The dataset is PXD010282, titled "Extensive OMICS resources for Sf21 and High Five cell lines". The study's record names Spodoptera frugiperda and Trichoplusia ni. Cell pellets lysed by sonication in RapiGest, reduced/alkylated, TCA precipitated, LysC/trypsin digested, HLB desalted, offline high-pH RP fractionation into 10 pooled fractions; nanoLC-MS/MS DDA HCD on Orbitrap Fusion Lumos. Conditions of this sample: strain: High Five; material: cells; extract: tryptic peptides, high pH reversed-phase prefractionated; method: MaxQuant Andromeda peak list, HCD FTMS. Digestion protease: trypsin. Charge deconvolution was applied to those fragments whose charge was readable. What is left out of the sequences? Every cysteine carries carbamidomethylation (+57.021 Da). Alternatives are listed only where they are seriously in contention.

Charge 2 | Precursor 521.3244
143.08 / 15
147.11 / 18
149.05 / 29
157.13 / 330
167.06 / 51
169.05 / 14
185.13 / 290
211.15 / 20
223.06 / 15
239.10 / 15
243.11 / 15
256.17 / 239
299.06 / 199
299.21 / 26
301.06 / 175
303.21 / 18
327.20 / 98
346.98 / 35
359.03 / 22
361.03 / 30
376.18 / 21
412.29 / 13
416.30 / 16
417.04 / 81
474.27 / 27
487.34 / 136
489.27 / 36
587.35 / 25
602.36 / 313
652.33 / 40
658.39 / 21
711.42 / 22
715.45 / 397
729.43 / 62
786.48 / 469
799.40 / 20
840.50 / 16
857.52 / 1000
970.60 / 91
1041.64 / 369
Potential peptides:
1) ALAALDALRK | near certain
Modifications: none
Chemical formula: C46H84N14O13
Precursor error: +0.0 ppm
Protein match: Kelch-like protein diablo (LOC113493712, A0A7E5VGR5)
Position in protein: 38-47
Precursor neutral mass: 1040.634 Da
Interpreted peaks: 857.52 = y8; 786.48 = y7; 715.45 = y6; 1041.64 = parent; 157.13 = a2; 602.36 = y5; 185.13 = b2; 256.17 = b3; 487.34 = y4; 327.20 = b4; 970.60 = y9; 299.21 = a4; 303.21 = y2; 147.11 = y1; 416.30 = y3; 840.50 = y8-NH3; 143.08 = int. AA